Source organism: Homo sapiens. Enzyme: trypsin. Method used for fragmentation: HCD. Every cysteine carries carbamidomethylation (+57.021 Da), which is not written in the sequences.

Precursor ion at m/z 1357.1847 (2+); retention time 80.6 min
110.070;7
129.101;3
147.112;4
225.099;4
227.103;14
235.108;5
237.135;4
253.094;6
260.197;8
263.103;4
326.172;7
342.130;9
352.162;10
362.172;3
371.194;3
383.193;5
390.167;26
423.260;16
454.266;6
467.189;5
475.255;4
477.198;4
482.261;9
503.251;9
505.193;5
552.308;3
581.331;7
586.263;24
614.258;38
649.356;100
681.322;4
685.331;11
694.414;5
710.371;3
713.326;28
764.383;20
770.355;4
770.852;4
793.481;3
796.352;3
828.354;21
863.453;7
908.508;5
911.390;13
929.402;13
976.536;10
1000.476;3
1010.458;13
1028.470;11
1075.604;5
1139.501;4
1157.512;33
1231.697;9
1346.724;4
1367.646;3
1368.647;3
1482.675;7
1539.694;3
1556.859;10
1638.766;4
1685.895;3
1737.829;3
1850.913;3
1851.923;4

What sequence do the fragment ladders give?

Since the precursor at m/z 1357.1847 has charge 2+, its neutral mass is 2712.355 Da.

The y series goes from the C-terminus, and its starting value is water plus a proton (19.018):
y1 147.112: +128.094 = K
y2 260.197: +113.085 = L/I
y3 423.260: +163.063 = Y
y4 552.308: +129.048 = E
y5 649.356: +97.048 = P
y6 764.383: +115.027 = D
y7 863.453: +99.070 = V
y8 976.536: +113.083 = L/I
y9 1075.604: +99.068 = V
y(n) 1231.697: +156.093 = tentatively R, or G + V, order unknown
y(n) 1346.724: +115.027 = D
y(n) 1556.859: +210.135 = tentatively L/I + P, order unknown
y(n) 1685.895: +129.036 = E
What is left from the last y ion to MH+: 1027.47 = a gap (residues unknown)

For the b series, read from the N-terminus and start from a proton (1.007):
b2 263.103: +262.096 = tentatively D + F, or M + M, order unknown
b3 362.172: +99.069 = V
b4 477.198: +115.026 = D
b5 614.258: +137.060 = H
b6 713.326: +99.068 = V
b7 828.354: +115.028 = D
b8 929.402: +101.048 = T
b9 1028.470: +99.068 = V
b10 1157.512: +129.042 = E
b12 1367.646: +210.134 = tentatively L/I + P, order unknown
b13 1482.675: +115.029 = D
b14 1539.694: +57.019 = G
b15 1638.766: +99.072 = V
b16 1737.829: +99.063 = V
b17 1850.913: +113.084 = L/I

These steps get as far as <262.096>VDHVDTVE<210.134>DGVVLVDPEYLK, leaving the gaps open. Any L could be I.

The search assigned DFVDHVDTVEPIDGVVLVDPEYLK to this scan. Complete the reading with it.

DF accounts for the 262.096 gap (calc. 262.095).
PI accounts for the 210.134 gap (calc. 210.137).
Its calculated mass is 2712.353 Da, and the precursor gives 2712.355.

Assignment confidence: near certain
Peak identities: 147.112 is y1, 260.197 is y2, 423.260 is y3, 552.308 is y4, 649.356 is y5, 764.383 is y6, 863.453 is y7, 976.536 is y8, 1075.604 is y9, 1231.697 is y11, 1346.724 is y12, 1556.859 is y14, 1685.895 is y15, 263.103 is b2, 362.172 is b3, 477.198 is b4, 614.258 is b5, 713.326 is b6, 828.354 is b7, 929.402 is b8, 1028.470 is b9, 1157.512 is b10, 1367.646 is b12, 1482.675 is b13, 1539.694 is b14, 770.355 is b14++, 1638.766 is b15, 1737.829 is b16, 1850.913 is b17, 129.101 is y1-H2O, 911.390 is b8-H2O, 1010.458 is b9-H2O, 1139.501 is b10-H2O, 235.108 is a2, 586.263 is a5, 685.331 is a6, 1000.476 is a9, 225.099 is int. DH-CO, 227.103 is int. EP, 237.135 is int. HV, 253.094 is int. DH, 326.172 is int. VEP, 342.130 is int. DPE, 352.162 is int. VDH, 371.194 is int. DGVV, 383.193 is int. PIDG, 390.167 is int. PEY, 467.189 is int. DHVD, 482.261 is int. PIDGV, 503.251 is int. PEYL, 505.193 is int. DPEY, 581.331 is int. PIDGVV, 110.070 is H immonium, 770.852 is b14++ iso1, 1368.647 is b12 iso1, 1851.923 is b17 iso1